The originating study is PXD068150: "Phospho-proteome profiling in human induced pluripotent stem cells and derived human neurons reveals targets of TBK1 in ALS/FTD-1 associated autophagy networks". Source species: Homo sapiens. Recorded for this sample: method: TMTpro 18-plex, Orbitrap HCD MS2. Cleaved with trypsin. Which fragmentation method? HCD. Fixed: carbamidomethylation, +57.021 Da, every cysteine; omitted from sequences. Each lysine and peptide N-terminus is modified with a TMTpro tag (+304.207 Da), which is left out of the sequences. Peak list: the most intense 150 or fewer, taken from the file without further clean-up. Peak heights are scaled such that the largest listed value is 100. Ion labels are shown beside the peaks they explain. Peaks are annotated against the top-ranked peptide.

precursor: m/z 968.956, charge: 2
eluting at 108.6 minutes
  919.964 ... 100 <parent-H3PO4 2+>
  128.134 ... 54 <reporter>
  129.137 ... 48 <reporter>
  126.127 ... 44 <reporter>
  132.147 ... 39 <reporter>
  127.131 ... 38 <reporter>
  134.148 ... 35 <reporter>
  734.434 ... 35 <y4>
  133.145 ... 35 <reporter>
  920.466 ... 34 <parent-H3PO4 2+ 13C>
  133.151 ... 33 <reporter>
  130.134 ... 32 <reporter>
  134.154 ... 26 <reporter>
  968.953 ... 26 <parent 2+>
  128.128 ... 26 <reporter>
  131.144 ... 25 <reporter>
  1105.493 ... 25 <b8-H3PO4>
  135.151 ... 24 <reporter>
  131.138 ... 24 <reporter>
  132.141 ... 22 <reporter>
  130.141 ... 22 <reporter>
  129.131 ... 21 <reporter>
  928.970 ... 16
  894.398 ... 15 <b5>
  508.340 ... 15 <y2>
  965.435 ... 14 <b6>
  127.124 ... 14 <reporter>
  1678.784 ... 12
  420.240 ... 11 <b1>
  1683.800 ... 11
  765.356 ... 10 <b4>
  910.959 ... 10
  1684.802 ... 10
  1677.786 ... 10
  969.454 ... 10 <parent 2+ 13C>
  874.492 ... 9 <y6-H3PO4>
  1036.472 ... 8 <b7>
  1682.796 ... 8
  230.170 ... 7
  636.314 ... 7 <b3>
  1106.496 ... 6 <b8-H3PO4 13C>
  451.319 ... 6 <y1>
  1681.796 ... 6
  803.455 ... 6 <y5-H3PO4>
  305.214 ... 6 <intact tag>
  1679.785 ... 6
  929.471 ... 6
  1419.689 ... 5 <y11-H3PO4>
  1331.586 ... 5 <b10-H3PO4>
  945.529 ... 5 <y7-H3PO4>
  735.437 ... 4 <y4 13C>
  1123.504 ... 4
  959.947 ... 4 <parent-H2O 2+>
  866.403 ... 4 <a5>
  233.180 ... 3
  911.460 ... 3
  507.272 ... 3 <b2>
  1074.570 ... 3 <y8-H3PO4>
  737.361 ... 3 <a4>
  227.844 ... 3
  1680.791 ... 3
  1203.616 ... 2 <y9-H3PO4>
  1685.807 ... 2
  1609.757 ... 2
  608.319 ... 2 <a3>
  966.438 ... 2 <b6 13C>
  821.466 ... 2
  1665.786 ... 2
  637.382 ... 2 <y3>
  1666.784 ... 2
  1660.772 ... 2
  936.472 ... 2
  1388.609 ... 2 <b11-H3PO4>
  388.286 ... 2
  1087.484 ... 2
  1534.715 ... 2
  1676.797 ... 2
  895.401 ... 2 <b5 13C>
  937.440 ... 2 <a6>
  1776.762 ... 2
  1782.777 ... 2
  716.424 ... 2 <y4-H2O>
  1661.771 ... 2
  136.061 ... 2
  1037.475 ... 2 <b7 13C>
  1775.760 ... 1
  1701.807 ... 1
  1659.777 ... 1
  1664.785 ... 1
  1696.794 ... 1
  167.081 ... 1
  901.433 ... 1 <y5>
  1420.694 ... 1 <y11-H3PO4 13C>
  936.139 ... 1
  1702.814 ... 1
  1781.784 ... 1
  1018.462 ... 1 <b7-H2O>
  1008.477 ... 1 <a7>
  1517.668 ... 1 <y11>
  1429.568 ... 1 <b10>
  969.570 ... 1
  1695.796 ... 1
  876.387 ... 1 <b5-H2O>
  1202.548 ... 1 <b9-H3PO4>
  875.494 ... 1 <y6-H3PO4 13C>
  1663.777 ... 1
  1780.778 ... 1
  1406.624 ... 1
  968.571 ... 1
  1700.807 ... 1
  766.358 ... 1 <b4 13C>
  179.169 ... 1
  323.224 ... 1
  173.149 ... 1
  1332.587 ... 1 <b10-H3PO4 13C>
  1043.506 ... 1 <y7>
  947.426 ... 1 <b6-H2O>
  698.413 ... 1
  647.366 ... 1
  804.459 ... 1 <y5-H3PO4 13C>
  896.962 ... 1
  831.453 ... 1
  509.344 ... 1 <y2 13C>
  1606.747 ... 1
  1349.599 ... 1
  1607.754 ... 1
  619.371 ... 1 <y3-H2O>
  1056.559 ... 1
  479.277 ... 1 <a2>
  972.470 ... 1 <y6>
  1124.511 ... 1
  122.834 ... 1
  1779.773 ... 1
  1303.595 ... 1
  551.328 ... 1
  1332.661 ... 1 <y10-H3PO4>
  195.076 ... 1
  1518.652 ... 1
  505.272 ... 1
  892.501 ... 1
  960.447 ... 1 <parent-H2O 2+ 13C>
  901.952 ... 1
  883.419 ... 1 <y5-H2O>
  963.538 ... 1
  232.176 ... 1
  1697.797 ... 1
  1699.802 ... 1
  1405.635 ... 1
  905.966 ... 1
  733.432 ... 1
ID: DSEEEAAS[+79.9663]PEGK [99%]
Calculated monoisotopic mass: 1935.8960 Da
Matched intensity: 84%
Bonds covered: 11 of 11
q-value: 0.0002
Protein: Fanconi anemia group E protein (FANCE, Q9HB96)
Location: 203-214
Protein's organism: Homo sapiens
Neutral mass: 1935.897 Da
Order not shown by the fragments: none